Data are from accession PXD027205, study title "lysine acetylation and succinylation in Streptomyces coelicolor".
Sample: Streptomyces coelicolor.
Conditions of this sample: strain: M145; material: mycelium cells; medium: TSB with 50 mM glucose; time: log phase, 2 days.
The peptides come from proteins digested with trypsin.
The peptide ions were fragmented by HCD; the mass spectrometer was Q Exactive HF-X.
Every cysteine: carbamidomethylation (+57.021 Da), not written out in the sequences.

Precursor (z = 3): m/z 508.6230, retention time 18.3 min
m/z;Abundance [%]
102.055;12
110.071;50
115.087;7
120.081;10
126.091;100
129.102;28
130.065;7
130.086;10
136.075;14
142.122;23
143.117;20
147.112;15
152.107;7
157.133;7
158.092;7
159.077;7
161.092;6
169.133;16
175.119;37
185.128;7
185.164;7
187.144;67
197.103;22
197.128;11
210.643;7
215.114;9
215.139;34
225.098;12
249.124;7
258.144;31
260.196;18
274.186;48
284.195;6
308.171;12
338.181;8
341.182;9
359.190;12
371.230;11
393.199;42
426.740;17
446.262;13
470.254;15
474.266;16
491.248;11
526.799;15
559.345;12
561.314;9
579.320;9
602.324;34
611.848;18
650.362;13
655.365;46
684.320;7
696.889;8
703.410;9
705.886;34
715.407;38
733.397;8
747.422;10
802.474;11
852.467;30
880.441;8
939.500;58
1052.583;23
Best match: ITSK[Acetyl]LSHLQAEVR
Posterior probability: 99%
Formula: C66H114N20O21
Monoisotopic mass: 1522.8467 Da
Error: +0.3 ppm
Share of listed intensity explained: 70%
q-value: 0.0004
From protein: Peptide chain release factor 2 (prfB, Q53915)
Position in protein: 55-67
Organism: Streptomyces coelicolor
Fragment annotation:
y1	175.119
y2	274.186
y4	474.266
y5	602.324
y6	715.407
y7	852.467
y7++	426.740
y8	939.500
y8++	470.254
y9	1052.583
y9++	526.799
y10++	611.848
y11++	655.365
y12++	705.886
b2	215.139
b10++	561.314
y1-NH3	158.092
y12-H2O++	696.889
b2-H2O	197.128
a2	187.144
internal SH-CO	197.103
internal SH	225.098
internal SK[Acetyl]	258.144
internal K[Acetyl]L	284.195
internal LSH	338.181
internal TSK[Acetyl]-H2O	341.182
internal TSK[Acetyl]	359.190
internal SK[Acetyl]L	371.230
imm E	102.055
imm H	110.071
imm K(ac)-NH3	126.091
imm K(ac)	143.117